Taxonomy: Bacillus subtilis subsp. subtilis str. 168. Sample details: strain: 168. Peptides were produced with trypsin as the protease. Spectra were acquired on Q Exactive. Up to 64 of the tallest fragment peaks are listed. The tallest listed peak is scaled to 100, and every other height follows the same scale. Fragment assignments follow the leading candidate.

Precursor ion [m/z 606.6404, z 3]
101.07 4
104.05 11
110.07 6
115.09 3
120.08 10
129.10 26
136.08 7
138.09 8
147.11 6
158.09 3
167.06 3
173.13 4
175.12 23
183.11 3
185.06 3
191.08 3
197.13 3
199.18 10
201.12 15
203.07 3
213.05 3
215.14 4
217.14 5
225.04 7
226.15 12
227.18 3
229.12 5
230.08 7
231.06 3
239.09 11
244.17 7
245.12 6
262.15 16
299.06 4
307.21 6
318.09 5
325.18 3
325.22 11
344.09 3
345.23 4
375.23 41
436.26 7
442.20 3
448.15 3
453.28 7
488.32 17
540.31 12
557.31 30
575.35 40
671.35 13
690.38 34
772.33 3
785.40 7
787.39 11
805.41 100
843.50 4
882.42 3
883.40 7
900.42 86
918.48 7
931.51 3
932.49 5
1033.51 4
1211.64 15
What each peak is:
ion	m/z
y1+	175.12
y2+	262.15
y3+	375.23
y4+	488.32
y5+	575.35
y6+	690.38
y7+	805.41
y8+	918.48
y9+	1033.51
b2+	226.15
b3+	325.22
b4+	453.28
b5+	540.31
b6+	671.35
b7+	785.40
b8+	900.42
y1-NH3+	158.09
y2-NH3+	245.12
y7-H2O+	787.39
b3-H2O+	307.21
b4-NH3+	436.26
b8-H2O+	882.42
b8-NH3+	883.40
b8-NH3++	442.20
internal SI-CO	173.13
internal SI-H2O	183.11
internal DS-H2O	185.06
internal PV	197.13
internal II-CO	199.18
internal SI	201.12
internal DS	203.07
internal II	227.18
internal DI	229.12
internal ND	230.08
internal DD	231.06
internal DDS	318.09
internal PVQ	325.18
internal SMND	448.15
imm Q	101.07
imm M	104.05
Sequence: KPVQSMNDIDDSIISR
Chance of being right: 99%
Calculated mass: 1816.8989 Da | Error: +0.3 ppm | Bonds covered: 14 of 15 | Source protein: Spore coat protein F-like protein YhcQ (yhcQ, P54601) | Location: 112-127 | Protein's organism: Bacillus subtilis | Measured neutral mass: 1816.899 Da | Order taken from the database: K1-P2